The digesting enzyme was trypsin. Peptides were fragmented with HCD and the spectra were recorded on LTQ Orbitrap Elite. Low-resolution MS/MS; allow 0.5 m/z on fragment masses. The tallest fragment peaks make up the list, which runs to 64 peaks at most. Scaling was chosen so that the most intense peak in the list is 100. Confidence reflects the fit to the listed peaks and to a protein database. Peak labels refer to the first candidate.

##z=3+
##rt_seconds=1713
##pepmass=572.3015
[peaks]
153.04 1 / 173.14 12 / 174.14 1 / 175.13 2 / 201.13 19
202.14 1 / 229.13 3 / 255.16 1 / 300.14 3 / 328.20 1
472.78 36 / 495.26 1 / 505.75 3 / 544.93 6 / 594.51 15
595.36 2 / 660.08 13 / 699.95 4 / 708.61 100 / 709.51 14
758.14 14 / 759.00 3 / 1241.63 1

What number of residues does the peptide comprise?
15 residues.

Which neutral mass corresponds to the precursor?
1713.883 Da. Working: subtract the proton mass 1.00728 from the m/z, then multiply by 3.

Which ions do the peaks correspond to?
175.13 [y1]; 544.93 [y9^2+]; 594.51 [y10^2+]; 660.08 [y11^2+]; 708.61 [y12^2+]; 472.78 [y12^3+]; 758.14 [y13^2+]; 505.75 [y13^3+]; 201.13 [b2]; 300.14 [b3]; 173.14 [a2]

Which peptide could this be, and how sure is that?
SLVPMVVEQTNRGER (very high)

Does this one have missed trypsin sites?
Yes, 1: after R12.